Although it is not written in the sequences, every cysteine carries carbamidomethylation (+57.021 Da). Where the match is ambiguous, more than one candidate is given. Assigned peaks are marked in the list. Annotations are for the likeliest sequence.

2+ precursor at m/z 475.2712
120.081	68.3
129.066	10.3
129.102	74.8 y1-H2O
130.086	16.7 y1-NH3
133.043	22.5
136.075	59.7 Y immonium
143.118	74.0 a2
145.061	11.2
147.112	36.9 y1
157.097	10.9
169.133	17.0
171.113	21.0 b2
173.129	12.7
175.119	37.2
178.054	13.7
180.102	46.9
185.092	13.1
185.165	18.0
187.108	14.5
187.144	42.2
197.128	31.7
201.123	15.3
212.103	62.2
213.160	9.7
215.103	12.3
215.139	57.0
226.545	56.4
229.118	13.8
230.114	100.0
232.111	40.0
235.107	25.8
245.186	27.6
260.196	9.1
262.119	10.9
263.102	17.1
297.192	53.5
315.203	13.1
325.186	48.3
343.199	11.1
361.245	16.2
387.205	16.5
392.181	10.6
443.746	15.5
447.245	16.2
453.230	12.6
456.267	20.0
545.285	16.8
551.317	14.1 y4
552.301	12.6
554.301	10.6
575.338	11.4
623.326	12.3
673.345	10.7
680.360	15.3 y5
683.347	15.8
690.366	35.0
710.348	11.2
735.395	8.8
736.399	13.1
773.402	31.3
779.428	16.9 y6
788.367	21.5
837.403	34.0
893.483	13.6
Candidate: GIVEYIQK
Confidence: fairly confident, 95%
Formula: C44H72N10O13
Calculated mass: 948.5280 Da
Matched intensity: 20%
Bonds covered: 4 of 7
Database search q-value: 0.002
Source protein: Flavoprotein (Ferpe_0664, H9UB99)
Residues: 352-359
Protein's organism: Fervidobacterium pennivorans
Measured neutral mass: 948.528 Da
Order not fixed by the main ion series: G1-I2, Y5-Q7
Probably co-isolated: IM[Oxidation]DVDTLK [z=2] - y2 260.196, y3 361.245, y5 575.338, y6 690.366, y7 837.403

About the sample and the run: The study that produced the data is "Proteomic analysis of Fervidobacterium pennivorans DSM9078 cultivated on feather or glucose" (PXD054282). The origin of the sample is Fervidobacterium pennivorans DSM 9078. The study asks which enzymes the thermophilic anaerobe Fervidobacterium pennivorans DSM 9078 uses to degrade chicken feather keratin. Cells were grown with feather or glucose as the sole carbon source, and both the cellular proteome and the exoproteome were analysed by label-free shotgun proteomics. Conditions of this sample: strain: DSM 9078; genome: CP003260. Protein digestion was performed with trypsin. Analysis was carried out on Orbitrap Exploris 480.